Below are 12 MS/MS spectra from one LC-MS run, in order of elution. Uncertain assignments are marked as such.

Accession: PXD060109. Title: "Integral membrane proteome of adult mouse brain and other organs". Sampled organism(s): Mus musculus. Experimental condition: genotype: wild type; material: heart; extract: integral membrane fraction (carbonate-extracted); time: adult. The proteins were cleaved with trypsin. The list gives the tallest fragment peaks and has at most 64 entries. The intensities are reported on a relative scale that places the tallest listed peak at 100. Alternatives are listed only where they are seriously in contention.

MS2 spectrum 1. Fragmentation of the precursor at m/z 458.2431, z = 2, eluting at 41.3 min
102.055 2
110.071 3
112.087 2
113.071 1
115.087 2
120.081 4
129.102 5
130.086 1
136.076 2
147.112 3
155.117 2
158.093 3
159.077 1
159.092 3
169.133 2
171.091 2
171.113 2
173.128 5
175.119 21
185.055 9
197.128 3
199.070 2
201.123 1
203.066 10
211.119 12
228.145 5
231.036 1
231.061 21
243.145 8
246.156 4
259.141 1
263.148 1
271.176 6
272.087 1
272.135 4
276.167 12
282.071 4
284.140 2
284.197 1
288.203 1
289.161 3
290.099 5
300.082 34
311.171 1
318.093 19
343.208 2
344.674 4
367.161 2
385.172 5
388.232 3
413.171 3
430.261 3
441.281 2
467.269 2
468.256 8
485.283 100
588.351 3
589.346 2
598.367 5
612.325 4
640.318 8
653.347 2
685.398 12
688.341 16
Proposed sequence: ARPWETR [0.70]
Annotation: [(102.055, "immonium E"), (112.087, "immonium R-NH3"), (158.093, "y1-NH3"), (159.092, "immonium W"), (175.119, "y1"), (211.119, "b2-NH3"), (228.145, "b2"), (259.141, "y2-NH3"), (276.167, "y2"), (344.674, "y5^2"), (612.325, "a5"), (640.318, "b5"), (688.341, "y5")]

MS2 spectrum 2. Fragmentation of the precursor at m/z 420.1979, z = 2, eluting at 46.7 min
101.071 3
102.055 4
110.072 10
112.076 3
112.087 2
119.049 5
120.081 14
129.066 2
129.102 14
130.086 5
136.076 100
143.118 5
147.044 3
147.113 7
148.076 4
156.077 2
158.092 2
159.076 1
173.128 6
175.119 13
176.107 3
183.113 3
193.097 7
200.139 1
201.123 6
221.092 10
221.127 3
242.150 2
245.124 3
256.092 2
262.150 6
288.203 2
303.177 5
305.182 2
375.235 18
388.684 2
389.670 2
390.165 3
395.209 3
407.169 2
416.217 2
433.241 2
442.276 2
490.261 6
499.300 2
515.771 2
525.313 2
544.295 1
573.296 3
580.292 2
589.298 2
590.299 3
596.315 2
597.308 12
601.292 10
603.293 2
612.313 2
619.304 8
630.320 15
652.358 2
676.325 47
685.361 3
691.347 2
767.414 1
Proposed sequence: YGT(+27.99)DLSR [0.90]
Source protein: Sodium/potassium-transporting ATPase subunit alpha-1 (Atp1a1, Q8VDN2)
Annotation: [(112.087, "immonium R-NH3"), (136.076, "immonium Y"), (158.092, "y1-NH3"), (173.128, "internal-LS-CO"), (175.119, "y1"), (183.113, "internal-LS-H2O"), (193.097, "a2"), (201.123, "internal-LS"), (221.092, "b2"), (245.124, "y2-NH3"), (262.150, "y2"), (375.235, "y3"), (490.261, "y4"), (601.292, "y5-H2O"), (619.304, "y5"), (676.325, "y6")]

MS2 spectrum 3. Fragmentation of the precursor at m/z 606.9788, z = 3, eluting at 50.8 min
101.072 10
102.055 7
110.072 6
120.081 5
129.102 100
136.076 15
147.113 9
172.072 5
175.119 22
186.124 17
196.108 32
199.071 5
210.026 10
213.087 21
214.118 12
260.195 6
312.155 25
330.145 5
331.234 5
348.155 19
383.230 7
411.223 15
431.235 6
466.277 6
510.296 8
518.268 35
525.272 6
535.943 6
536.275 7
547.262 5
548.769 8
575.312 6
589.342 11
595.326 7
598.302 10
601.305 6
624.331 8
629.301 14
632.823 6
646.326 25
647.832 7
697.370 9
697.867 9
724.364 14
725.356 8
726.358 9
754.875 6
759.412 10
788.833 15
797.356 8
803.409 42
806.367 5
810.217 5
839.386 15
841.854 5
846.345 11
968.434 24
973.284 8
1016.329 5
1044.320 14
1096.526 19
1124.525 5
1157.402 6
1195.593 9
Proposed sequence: (+27.99)-GKPDVVVKEDEEYKR [0.50]; alternatively GK(+27.99)PDVVVKEDEEYKR [0.35]
Source protein: Acetyl-CoA acetyltransferase, mitochondrial (Acat1, Q8QZT1)
Annotation (first sequence): [(102.055, "immonium E"), (136.076, "immonium Y"), (175.119, "y1"), (186.124, "a2"), (196.108, "b2-H2O"), (214.118, "b2"), (312.155, "internal-PDV"), (411.223, "internal-PDVV"), (466.277, "y3"), (510.296, "internal-PDVVV"), (525.272, "b5"), (535.943, "y13^3"), (536.275, "y13^3 M+1"), (548.769, "y8^2"), (595.326, "y4"), (598.302, "y9^2"), (601.305, "p-NH3^3"), (624.331, "b6"), (647.832, "y10^2"), (697.370, "y11^2"), (697.867, "y11^2 M+1"), (724.364, "y5"), (754.875, "y12^2"), (803.409, "y13^2"), (839.386, "y6"), (968.434, "y7"), (1096.526, "y8"), (1195.593, "y9")]

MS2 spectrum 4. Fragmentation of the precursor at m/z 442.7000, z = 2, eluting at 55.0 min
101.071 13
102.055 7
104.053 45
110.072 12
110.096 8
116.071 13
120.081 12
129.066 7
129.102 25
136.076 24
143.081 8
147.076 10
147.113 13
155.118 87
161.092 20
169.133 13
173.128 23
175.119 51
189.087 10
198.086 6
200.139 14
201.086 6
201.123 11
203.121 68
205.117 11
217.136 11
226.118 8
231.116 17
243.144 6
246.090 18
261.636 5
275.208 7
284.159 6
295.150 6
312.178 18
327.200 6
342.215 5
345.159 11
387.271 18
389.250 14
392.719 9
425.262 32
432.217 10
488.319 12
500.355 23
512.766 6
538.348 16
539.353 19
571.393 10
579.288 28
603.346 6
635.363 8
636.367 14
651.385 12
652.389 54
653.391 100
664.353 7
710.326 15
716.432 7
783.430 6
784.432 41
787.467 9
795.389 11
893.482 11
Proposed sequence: SSMFQT(+27.99)R [0.65]
Annotation: [(101.071, "immonium Q"), (104.053, "immonium M"), (120.081, "immonium F"), (147.076, "a2"), (175.119, "y1"), (432.217, "y3"), (579.288, "y4"), (710.326, "y5")]

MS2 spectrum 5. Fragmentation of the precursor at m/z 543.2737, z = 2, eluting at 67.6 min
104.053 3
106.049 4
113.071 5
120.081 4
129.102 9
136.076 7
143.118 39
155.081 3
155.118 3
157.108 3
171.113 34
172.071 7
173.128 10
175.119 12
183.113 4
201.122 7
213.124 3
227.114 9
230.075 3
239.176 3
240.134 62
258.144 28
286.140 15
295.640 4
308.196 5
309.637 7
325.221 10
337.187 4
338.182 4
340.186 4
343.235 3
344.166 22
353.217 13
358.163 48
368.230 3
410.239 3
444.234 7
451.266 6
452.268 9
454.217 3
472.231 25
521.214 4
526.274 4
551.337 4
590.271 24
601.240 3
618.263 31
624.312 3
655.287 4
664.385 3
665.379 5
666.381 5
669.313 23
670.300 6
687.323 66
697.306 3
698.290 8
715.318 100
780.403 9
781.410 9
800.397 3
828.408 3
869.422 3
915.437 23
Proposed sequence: GLSLPPAC(+57.02)S(+27.99)R [0.90]
Source protein: Creatine kinase S-type, mitochondrial (Ckmt2, Q6P8J7)
Annotation: [(143.118, "a2"), (157.108, "y1-H2O"), (171.113, "b2"), (173.128, "internal-LS-CO"), (175.119, "y1"), (183.113, "internal-LS-H2O"), (201.122, "internal-LS"), (240.134, "b3-H2O"), (258.144, "b3"), (308.196, "internal-LPP"), (309.637, "y5^2"), (353.217, "b4-H2O"), (358.163, "y6^2"), (521.214, "y4"), (601.240, "y5-NH3"), (618.263, "y5"), (697.306, "y6-H2O"), (698.290, "y6-NH3"), (715.318, "y6"), (828.408, "y7"), (915.437, "y8")]

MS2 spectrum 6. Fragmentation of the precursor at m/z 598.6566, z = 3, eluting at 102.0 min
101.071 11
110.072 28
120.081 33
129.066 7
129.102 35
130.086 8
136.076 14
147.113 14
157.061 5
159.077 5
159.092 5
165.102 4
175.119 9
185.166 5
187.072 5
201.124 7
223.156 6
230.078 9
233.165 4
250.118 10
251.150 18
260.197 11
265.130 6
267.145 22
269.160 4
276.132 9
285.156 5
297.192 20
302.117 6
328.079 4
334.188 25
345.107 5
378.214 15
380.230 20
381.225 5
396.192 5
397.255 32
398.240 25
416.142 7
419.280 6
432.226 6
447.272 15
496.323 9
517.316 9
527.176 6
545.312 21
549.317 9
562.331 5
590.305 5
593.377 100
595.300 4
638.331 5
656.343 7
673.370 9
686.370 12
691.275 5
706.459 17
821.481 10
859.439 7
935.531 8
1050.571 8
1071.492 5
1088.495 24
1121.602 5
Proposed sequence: (+27.99)-QKLFQADNDLPVHLK [0.90]
Source protein: Cytochrome c oxidase subunit 7A1, mitochondrial (Cox7a1, P56392)
Annotation: [(101.071, "immonium Q"), (110.072, "immonium H"), (120.081, "immonium F"), (129.066, "a1"), (129.102, "y1-H2O"), (130.086, "y1-NH3"), (147.113, "y1"), (157.061, "b1"), (159.077, "internal-AD-CO"), (187.072, "internal-AD"), (223.156, "internal-HL-CO"), (230.078, "internal-DN"), (251.150, "internal-HL"), (260.197, "y2"), (267.145, "b2-H2O"), (276.132, "internal-FQ"), (285.156, "b2"), (297.192, "y5^2"), (334.188, "internal-PVH"), (345.107, "internal-DND"), (380.230, "b3-H2O"), (397.255, "y3"), (398.240, "b3"), (416.142, "internal-ADND"), (447.272, "internal-LPVH"), (496.323, "y4"), (517.316, "a4"), (545.312, "b4"), (593.377, "y5"), (656.343, "b5-NH3"), (673.370, "b5"), (706.459, "y6"), (821.481, "y7"), (859.439, "b7"), (935.531, "y8"), (1050.571, "y9"), (1088.495, "b9"), (1121.602, "y10")]

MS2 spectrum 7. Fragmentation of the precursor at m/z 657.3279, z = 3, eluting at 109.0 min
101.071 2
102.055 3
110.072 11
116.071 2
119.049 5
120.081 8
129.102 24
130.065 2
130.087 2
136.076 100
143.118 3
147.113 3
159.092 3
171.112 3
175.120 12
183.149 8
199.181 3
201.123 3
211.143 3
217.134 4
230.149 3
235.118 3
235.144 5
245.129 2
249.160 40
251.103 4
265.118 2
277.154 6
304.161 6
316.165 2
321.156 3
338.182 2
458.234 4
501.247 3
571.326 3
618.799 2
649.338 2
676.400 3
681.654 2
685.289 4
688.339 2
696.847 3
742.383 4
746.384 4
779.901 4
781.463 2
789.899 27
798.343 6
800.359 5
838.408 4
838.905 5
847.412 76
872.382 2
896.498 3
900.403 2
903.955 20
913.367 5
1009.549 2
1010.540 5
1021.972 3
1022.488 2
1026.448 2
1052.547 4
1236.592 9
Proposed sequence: YLDSVRPLLDD(-18.01)EAYYR [0.65]; alternatively YLDSVRPLLDDE(-18.01)AYYR [0.15]
Source protein: Carnitine O-palmitoyltransferase 1, muscle isoform (Cpt1b, Q924X2)
Annotation (first sequence): [(102.055, "immonium E"), (136.076, "immonium Y"), (175.120, "y1"), (183.149, "internal-PL-CO"), (211.143, "internal-PL"), (249.160, "a2"), (277.154, "b2"), (321.156, "y2-NH3"), (338.182, "y2"), (458.234, "internal-DSVR"), (501.247, "y3"), (618.799, "y10^2"), (688.339, "y11-NH3^2"), (696.847, "y11^2"), (746.384, "y12^2"), (789.899, "y13^2"), (798.343, "y6"), (838.408, "y14-H2O^2"), (838.905, "y14-NH3^2"), (847.412, "y14^2"), (903.955, "y15^2"), (913.367, "y7"), (1026.448, "y8"), (1236.592, "y10")]

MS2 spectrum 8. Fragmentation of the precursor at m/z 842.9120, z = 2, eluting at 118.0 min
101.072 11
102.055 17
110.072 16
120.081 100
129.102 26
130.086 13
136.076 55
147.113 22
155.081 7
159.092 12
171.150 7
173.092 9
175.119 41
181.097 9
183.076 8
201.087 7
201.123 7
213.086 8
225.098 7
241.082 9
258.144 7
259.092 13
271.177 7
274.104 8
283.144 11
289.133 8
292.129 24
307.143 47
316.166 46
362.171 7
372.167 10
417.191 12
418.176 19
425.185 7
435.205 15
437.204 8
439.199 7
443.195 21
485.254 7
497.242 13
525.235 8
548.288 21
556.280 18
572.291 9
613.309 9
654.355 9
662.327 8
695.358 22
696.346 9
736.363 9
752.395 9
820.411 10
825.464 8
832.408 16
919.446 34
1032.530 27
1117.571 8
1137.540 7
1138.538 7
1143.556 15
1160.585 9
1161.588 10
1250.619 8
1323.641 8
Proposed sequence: (+27.99)-VSFYQLSHFLQC(+57.02)K [0.70]; alternatively VS(+27.99)FYQLSHFLQC(+57.02)K [0.15]
Source protein: Sarcoplasmic/endoplasmic reticulum calcium ATPase 2 (Atp2a2, O55143)
Annotation (first sequence): [(101.072, "immonium Q"), (110.072, "immonium H"), (120.081, "immonium F"), (129.102, "y1-H2O"), (130.086, "y1-NH3"), (136.076, "immonium Y"), (147.113, "y1"), (201.123, "internal-LS"), (225.098, "internal-SH"), (289.133, "y2-H2O"), (292.129, "internal-YQ"), (307.143, "y2"), (362.171, "b3"), (372.167, "internal-SHF"), (417.191, "y3-H2O"), (418.176, "y3-NH3"), (435.205, "y3"), (439.199, "internal-FYQ"), (485.254, "internal-LSHF"), (497.242, "a4"), (525.235, "b4"), (548.288, "y4"), (572.291, "y9-NH3^2"), (662.327, "y10^2"), (695.358, "y5"), (832.408, "y6"), (919.446, "y7"), (1032.530, "y8"), (1137.540, "b9"), (1138.538, "b9 M+1"), (1143.556, "y9-NH3"), (1160.585, "y9"), (1161.588, "y9 M+1"), (1250.619, "b10"), (1323.641, "y10")]

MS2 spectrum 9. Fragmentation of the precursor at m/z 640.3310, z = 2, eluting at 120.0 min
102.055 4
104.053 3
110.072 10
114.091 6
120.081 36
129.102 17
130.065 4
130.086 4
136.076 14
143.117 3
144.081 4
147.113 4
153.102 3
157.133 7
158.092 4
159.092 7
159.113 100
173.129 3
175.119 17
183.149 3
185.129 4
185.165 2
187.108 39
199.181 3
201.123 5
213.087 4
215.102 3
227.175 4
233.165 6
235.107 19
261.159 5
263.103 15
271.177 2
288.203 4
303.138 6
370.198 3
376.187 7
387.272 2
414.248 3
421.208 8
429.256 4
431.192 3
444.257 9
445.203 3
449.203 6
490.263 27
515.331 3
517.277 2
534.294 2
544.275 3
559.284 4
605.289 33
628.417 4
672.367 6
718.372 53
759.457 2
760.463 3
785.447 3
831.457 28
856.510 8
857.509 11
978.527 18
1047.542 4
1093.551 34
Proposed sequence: SVDFLLDS(+27.99)SLR [0.45]; alternatively SVDFLLDSS(+27.99)LR [0.45]
Source protein: Mitochondrial fission process protein 1 (Mtfp1, Q9CRB8)
Annotation (first sequence): [(120.081, "immonium F"), (158.092, "y1-NH3"), (159.113, "a2"), (173.129, "internal-SL-CO"), (175.119, "y1"), (187.108, "b2"), (199.181, "internal-LL-CO"), (201.123, "internal-SL"), (215.102, "internal-VD"), (227.175, "internal-LL"), (233.165, "internal-FL-CO"), (235.107, "internal-DF-CO"), (261.159, "internal-FL"), (263.103, "internal-DF"), (271.177, "y2-NH3"), (288.203, "y2"), (376.187, "internal-DFL"), (421.208, "a4"), (431.192, "b4-H2O"), (449.203, "b4"), (490.263, "y4"), (544.275, "b5-H2O"), (605.289, "y5"), (718.372, "y6"), (831.457, "y7"), (978.527, "y8"), (1093.551, "y9")]

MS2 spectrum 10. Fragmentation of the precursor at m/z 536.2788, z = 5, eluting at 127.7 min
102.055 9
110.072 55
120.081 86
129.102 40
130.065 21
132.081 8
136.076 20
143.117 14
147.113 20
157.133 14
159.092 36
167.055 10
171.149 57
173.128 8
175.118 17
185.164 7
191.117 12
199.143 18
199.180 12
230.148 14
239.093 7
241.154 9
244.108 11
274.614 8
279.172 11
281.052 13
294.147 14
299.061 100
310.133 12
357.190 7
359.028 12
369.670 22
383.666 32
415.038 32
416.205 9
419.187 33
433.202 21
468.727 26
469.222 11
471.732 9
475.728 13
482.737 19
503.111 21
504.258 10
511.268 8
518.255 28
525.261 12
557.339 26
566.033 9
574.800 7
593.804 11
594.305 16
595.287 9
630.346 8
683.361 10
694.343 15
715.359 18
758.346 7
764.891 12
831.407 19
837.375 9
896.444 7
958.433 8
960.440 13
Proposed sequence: VVAFHESGHALVGWLLEHTEAVM(+15.99)K as its M+1 isotope [0.99]
Source protein: Mitochondrial inner membrane m-AAA protease component paraplegin (Spg7, Q3ULF4)
Annotation: [(102.055, "immonium E"), (110.072, "immonium H"), (120.081, "immonium F"), (129.102, "y1-H2O"), (147.113, "y1"), (159.092, "immonium W"), (171.149, "a2"), (199.143, "b2"), (230.148, "y2-CH4SO"), (294.147, "y2"), (357.190, "internal-GWL"), (416.205, "y7^2"), (482.737, "b9^2"), (518.255, "b10^2"), (574.800, "b11^2"), (593.804, "y10^2"), (594.305, "y10^2 M+1"), (630.346, "y6-CH4SO"), (683.361, "b6"), (694.343, "y6"), (715.359, "y12^2"), (764.891, "y13^2"), (831.407, "y7"), (896.444, "y8-CH4SO"), (960.440, "y8")]

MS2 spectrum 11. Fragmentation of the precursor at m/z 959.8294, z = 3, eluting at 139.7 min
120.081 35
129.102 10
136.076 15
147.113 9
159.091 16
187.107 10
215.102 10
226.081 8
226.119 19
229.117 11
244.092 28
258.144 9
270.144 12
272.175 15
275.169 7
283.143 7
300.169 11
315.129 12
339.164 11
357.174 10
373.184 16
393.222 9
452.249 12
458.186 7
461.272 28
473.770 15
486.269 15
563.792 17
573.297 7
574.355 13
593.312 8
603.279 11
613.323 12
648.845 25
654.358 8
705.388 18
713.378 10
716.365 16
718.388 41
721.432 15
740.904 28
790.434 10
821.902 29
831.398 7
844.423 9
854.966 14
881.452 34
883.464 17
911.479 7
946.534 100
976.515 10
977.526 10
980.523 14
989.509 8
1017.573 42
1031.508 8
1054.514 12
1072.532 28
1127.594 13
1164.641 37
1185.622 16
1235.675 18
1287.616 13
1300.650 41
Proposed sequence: (+27.99)-AGLSLKDMDLIDVNEAFAPQFLSVQK [0.65]; alternatively AGLS(+27.99)LKDMDLIDVNEAFAPQFLSVQK [0.10]
Annotation (first sequence): [(120.081, "immonium F"), (129.102, "y1-H2O"), (147.113, "y1"), (187.107, "internal-SV"), (215.102, "internal-DV"), (226.081, "internal-NE-H2O"), (226.119, "internal-PQ"), (229.117, "internal-DL"), (244.092, "internal-NE"), (258.144, "y2-NH3"), (270.144, "b3"), (275.169, "y2"), (315.129, "internal-NEA"), (339.164, "b4-H2O"), (357.174, "b4"), (373.184, "internal-PQF"), (452.249, "b5-H2O"), (458.186, "internal-DVNE"), (461.272, "y4"), (473.770, "y8^2"), (486.269, "internal-PQFL"), (574.355, "y5"), (593.312, "b11^2"), (713.378, "b7"), (721.432, "y6"), (821.902, "b15^2"), (844.423, "b8"), (946.534, "y8"), (1017.573, "y9"), (1054.514, "b10-H2O"), (1072.532, "b10"), (1164.641, "y10"), (1185.622, "b11"), (1235.675, "y11"), (1300.650, "b12")]

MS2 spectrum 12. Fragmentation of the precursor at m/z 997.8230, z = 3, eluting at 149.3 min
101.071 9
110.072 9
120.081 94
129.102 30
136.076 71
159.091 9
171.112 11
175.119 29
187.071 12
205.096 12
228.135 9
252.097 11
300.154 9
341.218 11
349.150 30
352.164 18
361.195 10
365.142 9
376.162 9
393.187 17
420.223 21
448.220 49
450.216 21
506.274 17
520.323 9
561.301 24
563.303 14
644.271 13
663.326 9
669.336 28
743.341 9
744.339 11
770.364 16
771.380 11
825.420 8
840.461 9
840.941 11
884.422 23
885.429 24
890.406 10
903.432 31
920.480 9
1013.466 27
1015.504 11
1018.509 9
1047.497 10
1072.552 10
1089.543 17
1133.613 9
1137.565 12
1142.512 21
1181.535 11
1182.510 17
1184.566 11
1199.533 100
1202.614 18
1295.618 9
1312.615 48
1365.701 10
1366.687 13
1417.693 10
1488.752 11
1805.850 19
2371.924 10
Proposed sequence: FGFYEVFKALYSNILGEENTYLW(+31.99)R [0.90]
Source protein: Solute carrier family 25 member 3 (Slc25a3, Q8VEM8)
Annotation: [(120.081, "immonium F"), (136.076, "immonium Y"), (159.091, "immonium W"), (171.112, "internal-LG"), (175.119, "y1"), (187.071, "internal-GE"), (205.096, "b2"), (228.135, "internal-NI"), (300.154, "internal-LGE"), (341.218, "internal-NIL"), (352.164, "b3"), (365.142, "internal-YSN"), (376.162, "y2-NH3"), (393.187, "y2"), (506.274, "y3"), (644.271, "b5"), (669.336, "y4"), (743.341, "b6"), (770.364, "y12^2"), (884.422, "y6"), (885.429, "y6 M+1"), (890.406, "b7"), (1013.466, "y7"), (1018.509, "b8"), (1089.543, "b9"), (1142.512, "y8"), (1181.535, "y9-H2O"), (1182.510, "y9-NH3"), (1199.533, "y9"), (1202.614, "b10"), (1312.615, "y10"), (1365.701, "b11")]